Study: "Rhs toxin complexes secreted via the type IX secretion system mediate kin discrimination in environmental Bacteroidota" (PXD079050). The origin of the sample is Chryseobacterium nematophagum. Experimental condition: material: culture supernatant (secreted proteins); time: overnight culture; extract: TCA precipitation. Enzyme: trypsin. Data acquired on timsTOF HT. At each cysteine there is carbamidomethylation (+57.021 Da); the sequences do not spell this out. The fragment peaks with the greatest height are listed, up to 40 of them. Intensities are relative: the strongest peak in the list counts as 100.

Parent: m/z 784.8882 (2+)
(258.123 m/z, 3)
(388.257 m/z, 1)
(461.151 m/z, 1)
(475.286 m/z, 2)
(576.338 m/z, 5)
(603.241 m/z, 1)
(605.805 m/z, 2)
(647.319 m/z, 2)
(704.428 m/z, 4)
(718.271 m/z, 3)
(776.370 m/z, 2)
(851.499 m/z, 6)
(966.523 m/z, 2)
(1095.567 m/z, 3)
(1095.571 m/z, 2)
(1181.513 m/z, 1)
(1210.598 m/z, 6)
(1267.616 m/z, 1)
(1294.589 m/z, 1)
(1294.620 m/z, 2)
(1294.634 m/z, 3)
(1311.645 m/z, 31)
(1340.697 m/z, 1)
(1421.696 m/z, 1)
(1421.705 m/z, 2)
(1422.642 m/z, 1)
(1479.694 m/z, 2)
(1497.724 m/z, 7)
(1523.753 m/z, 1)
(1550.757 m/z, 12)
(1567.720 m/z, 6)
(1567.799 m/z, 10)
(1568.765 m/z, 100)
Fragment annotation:
1568.765 precursor
1311.645 y11
1497.724 y12
1210.598 y10
851.499 y7
576.338 y5
704.428 y6
1095.567 y9
258.123 b2
718.271 b6
966.523 y8
475.286 y4
647.319 y11-H2O++
1479.694 y12-H2O
776.370 precursor-NH3++
605.805 y10++
1294.620 y11-NH3
1422.642 b12
603.241 b5
1181.513 b10
388.257 y3
461.151 internal-TDED
1294.589 b11
What it could be:
1) AWTDEDFKTSLQK	firm, 99%
Monoisotopic mass: 1567.7518 Da
Precursor mass error: +6.4 ppm
Bond coverage: 12 of 12
Precursor neutral mass: 1567.762 Da
Order taken from the database: none